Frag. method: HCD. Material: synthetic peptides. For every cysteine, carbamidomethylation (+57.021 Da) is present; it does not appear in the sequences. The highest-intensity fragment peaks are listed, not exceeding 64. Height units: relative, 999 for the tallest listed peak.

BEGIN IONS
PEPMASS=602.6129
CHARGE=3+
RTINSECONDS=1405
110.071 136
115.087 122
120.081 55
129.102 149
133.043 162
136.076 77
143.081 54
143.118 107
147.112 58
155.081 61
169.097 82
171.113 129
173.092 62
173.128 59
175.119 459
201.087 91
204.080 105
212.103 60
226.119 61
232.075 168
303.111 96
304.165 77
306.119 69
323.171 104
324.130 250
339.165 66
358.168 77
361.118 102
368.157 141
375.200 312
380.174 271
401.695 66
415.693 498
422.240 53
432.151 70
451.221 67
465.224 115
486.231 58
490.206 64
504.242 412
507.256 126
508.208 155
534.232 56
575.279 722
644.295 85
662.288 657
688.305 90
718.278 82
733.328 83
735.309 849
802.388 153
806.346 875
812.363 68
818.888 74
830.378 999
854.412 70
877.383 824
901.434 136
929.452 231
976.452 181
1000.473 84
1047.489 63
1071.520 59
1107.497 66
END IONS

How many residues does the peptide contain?
Number of residues: 18.

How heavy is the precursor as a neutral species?
1804.817 Da = 3 × (m/z − 1.00728).

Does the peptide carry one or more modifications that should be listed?
Modifications to report: none.

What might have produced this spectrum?
GEHPSPGPAVAACAEAER
Confidence: high, 99%
Close rivals: nothing close

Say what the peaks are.
110.071 [Imm-H], 115.087 [int(AA-CO)], 133.043 [Imm-C(cam)], 143.081 [int(AA)], 143.118 [int(AV-CO)], 155.081 [int(PG)], 169.097 [int(PA)], 171.113 [int(AV)], 173.092 [int(AE-CO)], 175.119 [y1], 201.087 [int(AE)], 204.080 [int(AC-CO)], 226.119 [int(GPA)], 232.075 [int(AC)], 303.111 [int(AAC)], 304.165 [y2], 306.119 [b3-H2O], 323.171 [int(PGPA)], 324.130 [b3], 339.165 [int(PSPG)], 358.168 [y3-NH3], 361.118 [int(CAE)], 368.157 [y6^2], 375.200 [y3], 380.174 [b8^2], 415.693 [b9^2], 422.240 [int(PGPAV)], 432.151 [int(ACAE)], 465.224 [b10^2], 486.231 [y4-H2O], 490.206 [b5-H2O], 504.242 [y4], 507.256 [int(PSPGPA)], 575.279 [y5], 662.288 [b7], 718.278 [y6-NH3], 735.309 [y6], 802.388 [a9], 806.346 [y7], 812.363 [b9-H2O], 830.378 [b9], 877.383 [y8], 929.452 [b10], 976.452 [y9], 1047.489 [y10], 1071.520 [b12]

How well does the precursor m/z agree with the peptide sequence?
Computed m/z 602.6127, giving +0.3 ppm error.